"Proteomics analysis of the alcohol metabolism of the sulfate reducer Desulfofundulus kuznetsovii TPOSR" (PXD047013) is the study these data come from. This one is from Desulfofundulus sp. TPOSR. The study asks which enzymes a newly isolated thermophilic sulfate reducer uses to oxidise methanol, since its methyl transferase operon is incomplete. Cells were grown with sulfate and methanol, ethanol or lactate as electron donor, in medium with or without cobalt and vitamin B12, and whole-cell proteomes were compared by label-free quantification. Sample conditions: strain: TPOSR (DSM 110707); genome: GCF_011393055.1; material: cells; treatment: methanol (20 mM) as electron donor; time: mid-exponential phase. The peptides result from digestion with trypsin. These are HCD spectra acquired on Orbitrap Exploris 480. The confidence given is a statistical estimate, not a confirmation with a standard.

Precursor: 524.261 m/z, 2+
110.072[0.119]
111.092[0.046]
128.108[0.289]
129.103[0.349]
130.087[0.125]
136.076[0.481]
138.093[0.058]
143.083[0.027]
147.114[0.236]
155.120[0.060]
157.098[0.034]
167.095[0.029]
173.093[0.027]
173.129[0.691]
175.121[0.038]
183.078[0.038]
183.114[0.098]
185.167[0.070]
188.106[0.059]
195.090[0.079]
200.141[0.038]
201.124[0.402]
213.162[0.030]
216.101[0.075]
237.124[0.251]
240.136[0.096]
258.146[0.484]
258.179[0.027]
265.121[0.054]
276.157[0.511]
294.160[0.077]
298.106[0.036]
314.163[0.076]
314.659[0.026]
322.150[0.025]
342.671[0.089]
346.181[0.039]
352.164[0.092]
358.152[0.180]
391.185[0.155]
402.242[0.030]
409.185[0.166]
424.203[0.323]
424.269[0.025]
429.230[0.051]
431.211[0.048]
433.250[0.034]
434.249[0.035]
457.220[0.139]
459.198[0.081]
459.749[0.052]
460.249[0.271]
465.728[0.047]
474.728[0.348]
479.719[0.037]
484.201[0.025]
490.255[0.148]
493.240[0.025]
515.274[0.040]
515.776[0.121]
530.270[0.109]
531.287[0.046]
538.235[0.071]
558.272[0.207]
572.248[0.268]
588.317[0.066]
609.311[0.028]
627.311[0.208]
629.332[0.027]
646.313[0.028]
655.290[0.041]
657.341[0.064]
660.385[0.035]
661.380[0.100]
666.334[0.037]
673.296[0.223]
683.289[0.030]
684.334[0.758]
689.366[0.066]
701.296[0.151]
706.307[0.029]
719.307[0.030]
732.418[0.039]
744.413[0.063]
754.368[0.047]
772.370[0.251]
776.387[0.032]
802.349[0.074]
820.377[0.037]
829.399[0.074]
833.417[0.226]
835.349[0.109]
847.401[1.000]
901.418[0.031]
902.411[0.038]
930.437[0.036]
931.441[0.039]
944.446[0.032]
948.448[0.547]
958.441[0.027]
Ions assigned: 147.114 (y1), 276.157 (y2), 391.185 (y3), 490.255 (y4), 627.311 (y5), 314.163 (y5^2+), 684.334 (y6), 342.671 (y6^2+), 847.401 (y7), 424.203 (y7^2+), 948.448 (y8), 474.728 (y8^2+), 201.124 (b2), 558.272 (b5), 657.341 (b6), 772.370 (b7), 901.418 (b8), 129.103 (y1-H2O), 130.087 (y1-NH3), 258.146 (y2-H2O), 930.437 (y8-H2O), 465.728 (y8-H2O^2+), 183.114 (b2-H2O), 346.181 (b3-H2O), 173.129 (a2), 167.095 (GH-CO internal), 195.090 (GH internal), 237.124 (TY-CO internal), 265.121 (TY internal), 294.160 (GHV internal), 352.164 (HVN(+0.98) internal), 358.152 (YGH internal), 409.185 (GHVN(+0.98) internal), 457.220 (YGHV internal), 110.072 (Imm-H), 136.076 (Imm-Y), 931.441 (y8-H2O isotope)
Candidate: VTYGHVN(+0.98)EK (confident)
Chemical formula: C46H70N12O16 | Share of listed intensity explained: 68% | Protein match: NAD(P)-dependent iron-only hydrogenase iron-sulfur protein (SAMN02745219_01252, A0A1M6EMS8) | Location: 88-96 | Measured neutral mass: 1046.507 Da | Order not fixed by the main ion series: none